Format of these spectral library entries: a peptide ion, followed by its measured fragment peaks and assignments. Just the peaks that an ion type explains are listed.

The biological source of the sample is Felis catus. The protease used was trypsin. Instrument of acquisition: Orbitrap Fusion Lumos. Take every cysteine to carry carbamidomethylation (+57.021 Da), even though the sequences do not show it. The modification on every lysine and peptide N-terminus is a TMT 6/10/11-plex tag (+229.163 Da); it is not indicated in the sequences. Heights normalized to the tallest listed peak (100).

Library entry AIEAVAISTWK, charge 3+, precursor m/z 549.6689
159.092	17	Imm-W
230.170	31	intact tag
376.276	38	y1
543.335	58	b3
562.356	48	y2
614.372	98	b4
663.405	20	y3
713.441	62	b5
750.441	35	y4
784.477	100	b6
Certainty: 99%

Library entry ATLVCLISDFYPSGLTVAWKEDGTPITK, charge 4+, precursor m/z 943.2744
120.081	41	Imm-F
133.043	17	Imm-C(cam)
136.076	31	Imm-Y
185.092	8	int(PS)
224.103	10	int(PSG-H2O)
230.170	45	intact tag
242.113	15	int(PSG)
355.198	10	int(PSGL)
376.276	20	y1
402.255	18	b2
477.324	37	y2
515.340	38	b3
614.409	76	b4
687.461	50	y4
723.932	12	y9++
746.444	13	a5
774.439	100	b5
788.416	8	int(WKED)
808.465	7	y10-NH3++
816.974	15	y10++
827.518	8	y6-H2O
845.530	60	y6
852.490	19	y11++
852.993	23	y11++ iso1
859.531	7	a6
887.523	100	b6
902.022	9	y12++
952.550	16	y13++
960.557	18	y7
1000.606	28	b7
1037.599	7	y15++
1071.591	10	y8-H2O
1072.610	7	y16-NH3++
1089.602	13	y8
1120.632	9	y17-H2O++
1129.644	40	y17++
1130.145	67	y17++ iso1
1184.650	7	b9-H2O
1202.667	56	b9
1349.747	8	b10
Certainty: 99%

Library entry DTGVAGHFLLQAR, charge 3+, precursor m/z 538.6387
110.071	68	Imm-H
112.087	4	Imm-R-NH3
120.081	12	Imm-F
158.093	5	y1-NH3
167.093	10	int(GH-CO)
175.119	25	y1
195.088	5	int(GH)
230.171	16	intact tag
257.140	5	int(HF-CO)
261.160	5	int(FL)
285.135	4	int(HF)
345.198	6	b1
357.189	5	y3-NH3
374.215	7	y3
434.231	28	b7++
442.760	7	y7++
446.245	5	b2
487.300	26	y4
503.267	37	b3
507.765	11	b8++
532.629	5	p-H2O+++
564.303	5	b9++
574.341	22	a4
600.384	56	y5
602.335	40	b4
645.378	5	a5
673.372	35	b5
702.398	5	a6
730.393	100	b6
747.451	81	y6
884.509	5	y7
941.531	9	y8
1012.569	7	y9
Certainty: 99%

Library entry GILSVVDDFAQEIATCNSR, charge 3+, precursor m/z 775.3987
120.081	93	Imm-F
230.170	60	intact tag
258.108	33	int(QE)
400.276	43	b2
536.224	33	y4
582.380	51	b4-H2O
600.393	84	b4
637.268	32	y5
681.452	35	b5-H2O
699.462	63	b5
708.310	90	y6
798.533	48	b6
821.391	33	y7
913.551	39	b7
950.437	41	y8
1028.580	100	b8
Certainty: 99%

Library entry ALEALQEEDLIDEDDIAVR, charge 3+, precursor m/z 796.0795
101.071	5	Imm-Q
102.055	7	Imm-E
175.119	19	y1
201.124	5	int(DL-CO)
229.118	7	int(DL)
230.170	43	intact tag
245.076	10	int(ED)
258.108	6	int(QE)
273.212	6	a1
274.188	7	y2
301.207	6	b1
345.225	13	y3
414.292	11	b2
458.309	31	y4
475.132	7	int(DEDD)
543.334	40	b3
573.336	12	y5
586.376	7	a4
614.371	100	b4
688.363	9	y6
699.460	11	a5
727.456	61	b5
799.393	6	y7-H2O
817.405	24	y7
855.514	34	b6
914.418	5	y8-H2O
932.432	61	y8
984.557	7	b7
1045.516	29	y9
1158.600	9	y10
1228.626	37	b9
1273.622	9	y11
1531.715	6	y13
Certainty: 99%

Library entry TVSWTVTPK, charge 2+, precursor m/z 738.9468
159.092	3	Imm-W
201.123	2	int(TV)
230.171	52	intact tag
274.119	2	int(SW)
303.224	13	a1
331.219	38	b1
358.266	2	y1-H2O
376.277	24	y1
402.292	10	a2
412.277	4	b2-H2O
430.287	25	b2
473.330	100	y2
489.325	6	a3
499.309	7	b3-H2O
517.320	32	b3
556.367	4	y3-H2O
574.377	24	y3
673.446	13	y4
675.404	16	a4
685.389	6	b4-H2O
703.399	17	b4
729.940	9	p-H2O++
774.494	16	y5
776.452	7	a5
786.436	12	b5-H2O
804.447	34	b5
875.521	5	a6
885.504	11	b6-H2O
903.515	18	b6
976.569	4	a7
986.552	4	b7-H2O
1004.563	22	b7
1047.604	10	y7
1146.673	5	y8
Certainty: 99%